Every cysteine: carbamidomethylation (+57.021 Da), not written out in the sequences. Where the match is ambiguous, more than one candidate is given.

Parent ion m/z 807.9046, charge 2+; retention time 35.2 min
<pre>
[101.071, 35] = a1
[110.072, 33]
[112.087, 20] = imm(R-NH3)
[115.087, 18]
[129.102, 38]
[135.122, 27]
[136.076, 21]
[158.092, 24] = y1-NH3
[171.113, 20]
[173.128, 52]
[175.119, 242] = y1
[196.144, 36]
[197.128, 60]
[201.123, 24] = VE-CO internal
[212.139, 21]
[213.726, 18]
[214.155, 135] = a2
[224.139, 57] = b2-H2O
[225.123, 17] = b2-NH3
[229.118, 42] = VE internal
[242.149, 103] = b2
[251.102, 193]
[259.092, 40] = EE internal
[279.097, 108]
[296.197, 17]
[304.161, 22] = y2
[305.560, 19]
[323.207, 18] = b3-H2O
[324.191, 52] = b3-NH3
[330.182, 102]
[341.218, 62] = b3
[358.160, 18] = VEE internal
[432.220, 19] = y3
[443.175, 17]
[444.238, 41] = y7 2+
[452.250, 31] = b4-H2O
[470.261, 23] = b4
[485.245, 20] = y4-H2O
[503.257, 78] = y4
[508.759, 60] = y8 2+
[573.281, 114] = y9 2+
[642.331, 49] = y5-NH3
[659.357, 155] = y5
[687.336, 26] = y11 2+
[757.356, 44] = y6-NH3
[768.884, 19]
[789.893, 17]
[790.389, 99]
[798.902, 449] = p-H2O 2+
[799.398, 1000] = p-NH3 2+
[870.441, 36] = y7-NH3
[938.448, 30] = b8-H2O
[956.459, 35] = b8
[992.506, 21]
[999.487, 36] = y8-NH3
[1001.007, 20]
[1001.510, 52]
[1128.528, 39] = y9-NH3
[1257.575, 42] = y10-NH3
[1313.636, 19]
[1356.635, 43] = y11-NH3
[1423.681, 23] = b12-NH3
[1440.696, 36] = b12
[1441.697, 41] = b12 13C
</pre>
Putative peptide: QLVEEELDRAQER
Estimated confidence: 0.99
Could also be: none close
Mass error: -3.9 ppm; Intensity explained: 76%; Cleavages seen: 10 of 12; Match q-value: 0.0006; Precursor neutral mass: 1613.795 Da; Cleavage: one end was not made by the enzyme; Order not fixed by the main ion series: Q1-L2, L7-D8

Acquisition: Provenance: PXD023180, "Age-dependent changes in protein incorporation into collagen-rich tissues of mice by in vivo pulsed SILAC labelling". The sample was prepared from Mus musculus. Digestion was done with trypsin. Fragmented using HCD.